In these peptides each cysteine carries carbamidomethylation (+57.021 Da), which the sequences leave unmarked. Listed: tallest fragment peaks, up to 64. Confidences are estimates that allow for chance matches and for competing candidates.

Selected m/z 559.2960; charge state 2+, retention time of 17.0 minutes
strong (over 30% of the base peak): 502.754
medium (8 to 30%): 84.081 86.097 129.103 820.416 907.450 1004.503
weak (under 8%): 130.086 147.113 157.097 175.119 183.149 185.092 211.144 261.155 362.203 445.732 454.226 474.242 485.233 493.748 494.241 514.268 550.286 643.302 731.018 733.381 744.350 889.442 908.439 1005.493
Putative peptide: IPSSK[GG]ETNK
Match confidence: almost certain, 99%
Modifications: a diglycine remnant of ubiquitin on K5 | Monoisotopic mass: 1116.5775 Da | Precursor mass error: -0.0 ppm | Share of listed intensity explained: 93% | Bond coverage: 7 of 8 | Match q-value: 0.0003 | Order not fixed by the main ion series: K5-E6
Labelled peaks:
84.08 → imm(K-NH3)
86.10 → imm(L/I)
129.10 → y1-H2O+
130.09 → y1-NH3+
147.11 → y1+
157.10 → int(PS-CO)
183.15 → a2+
185.09 → int(PS)
211.14 → b2+
261.16 → y2+
362.20 → y3+
454.23 → y7++
493.75 → y8-H2O++
494.24 → y8-NH3++
502.75 → y8++
550.29 → p-H2O++
643.30 → int(PSSK[GG]E)
733.38 → y5+
744.35 → int(PSSK[GG]ET)
820.42 → y6+
889.44 → y7-H2O+
907.45 → y7+
1004.50 → y8+

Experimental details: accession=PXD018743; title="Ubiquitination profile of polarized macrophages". The sample under study is from Mus musculus. Enzyme: trypsin. Instrument used: Q Exactive. Fragmentation used: HCD.